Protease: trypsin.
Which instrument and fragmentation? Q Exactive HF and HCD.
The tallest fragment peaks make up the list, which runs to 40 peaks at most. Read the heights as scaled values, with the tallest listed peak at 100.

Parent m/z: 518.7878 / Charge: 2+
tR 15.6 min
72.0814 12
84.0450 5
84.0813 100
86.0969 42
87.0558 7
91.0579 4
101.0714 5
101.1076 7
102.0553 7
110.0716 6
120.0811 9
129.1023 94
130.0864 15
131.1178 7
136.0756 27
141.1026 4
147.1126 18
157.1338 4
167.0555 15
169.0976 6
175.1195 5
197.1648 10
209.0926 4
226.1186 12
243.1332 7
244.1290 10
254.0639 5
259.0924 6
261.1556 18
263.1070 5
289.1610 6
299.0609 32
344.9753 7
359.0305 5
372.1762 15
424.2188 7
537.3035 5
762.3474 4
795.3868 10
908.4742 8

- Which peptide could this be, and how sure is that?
  KLEELYNK
Certainty: secure
Other possibilities: none

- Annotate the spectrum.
  imm. E-H2O = 84.0450 | imm. K-NH3 = 84.0813 | imm. L/I = 86.0969 | imm. N = 87.0558 | a1 = 101.1076 | imm. E = 102.0553 | y1-H2O = 129.1023 | y1-NH3 = 130.0864 | imm. Y = 136.0756 | y1 = 147.1126 | y2-NH3 = 244.1290 | y2 = 261.1556 | int. LEE = 372.1762 | y3 = 424.2188 | y4 = 537.3035 | y6 = 795.3868 | y7 = 908.4742

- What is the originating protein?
  Dynamin-like protein, putative (PF3D7_1218500, Q8I5M3), residues 369 to 376.

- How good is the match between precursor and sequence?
  Compared with the calculated m/z (518.7873), the error amounts to +1.0 ppm.

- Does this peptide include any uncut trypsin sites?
  The number of missed sites is 1: after K1.

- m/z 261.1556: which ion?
  m/z 261.1556: y2, the last 2 residues (NK), charge 1+.